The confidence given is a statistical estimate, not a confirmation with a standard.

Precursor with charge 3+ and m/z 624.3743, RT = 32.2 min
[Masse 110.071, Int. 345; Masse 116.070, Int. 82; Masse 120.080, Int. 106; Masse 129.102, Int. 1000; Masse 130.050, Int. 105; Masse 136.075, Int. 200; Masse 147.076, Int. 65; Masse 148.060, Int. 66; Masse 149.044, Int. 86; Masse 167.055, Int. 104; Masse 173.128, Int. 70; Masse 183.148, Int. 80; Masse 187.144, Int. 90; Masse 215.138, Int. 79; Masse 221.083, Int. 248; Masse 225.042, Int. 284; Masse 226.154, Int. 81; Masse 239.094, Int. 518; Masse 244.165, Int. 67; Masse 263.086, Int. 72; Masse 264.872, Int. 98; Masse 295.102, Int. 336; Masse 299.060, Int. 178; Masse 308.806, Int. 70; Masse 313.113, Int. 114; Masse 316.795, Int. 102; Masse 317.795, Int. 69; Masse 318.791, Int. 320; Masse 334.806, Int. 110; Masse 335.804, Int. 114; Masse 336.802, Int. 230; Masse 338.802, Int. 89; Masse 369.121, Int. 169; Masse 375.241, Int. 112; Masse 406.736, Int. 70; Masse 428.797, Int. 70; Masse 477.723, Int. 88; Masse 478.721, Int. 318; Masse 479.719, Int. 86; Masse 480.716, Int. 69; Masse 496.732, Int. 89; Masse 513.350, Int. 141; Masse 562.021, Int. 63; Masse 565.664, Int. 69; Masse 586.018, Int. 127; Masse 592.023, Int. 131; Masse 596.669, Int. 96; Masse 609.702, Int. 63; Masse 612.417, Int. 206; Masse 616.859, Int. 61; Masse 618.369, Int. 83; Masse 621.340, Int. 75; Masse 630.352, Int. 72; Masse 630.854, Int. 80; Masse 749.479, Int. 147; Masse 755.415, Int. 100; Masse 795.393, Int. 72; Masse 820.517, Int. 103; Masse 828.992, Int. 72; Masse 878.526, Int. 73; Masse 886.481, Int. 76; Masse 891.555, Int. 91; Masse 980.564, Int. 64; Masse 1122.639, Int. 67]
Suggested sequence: LTPRWTPKAAHVLRKP
How sure: firm
Could also be: none found
PTMs: none; Error: -2.3 ppm; Matched intensity: 25%; Cleavages seen: 9 of 15; Species: Homo sapiens; Measured neutral mass: 1870.101 Da; Order taken from the database: L1-T2, P3-T6, P7-K8, L13-R14
Fragment annotation: H immonium = 110.071; y1 = 116.070; a2 = 187.144; b2 = 215.138; y2-H2O = 226.154; y2 = 244.165; y6++ = 375.241; y4 = 513.350; y5 = 612.417; p-H2O+++ = 618.369; b11++ = 630.352; b11++ isotope = 630.854; y6 = 749.479; b6 = 755.415; y7 = 820.517; y14++ = 828.992; b15++ = 878.526; y8 = 891.555; b8 = 980.564; b10 = 1122.639

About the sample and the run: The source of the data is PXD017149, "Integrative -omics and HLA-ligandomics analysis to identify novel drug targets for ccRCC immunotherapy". Organism(s): Homo sapiens. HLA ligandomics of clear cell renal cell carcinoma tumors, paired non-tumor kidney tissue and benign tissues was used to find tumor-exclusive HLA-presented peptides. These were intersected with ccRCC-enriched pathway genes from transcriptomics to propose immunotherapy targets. Sample conditions: material: tumor tissue; clinical group: clear cell renal cell carcinoma; extract: HLA class II peptides (Tü39 and L243 immunoprecipitation). Was there a digestion step? No, the peptides were measured without protease treatment. Tandem mass spectra were obtained on LTQ Orbitrap by means of HCD fragmentation.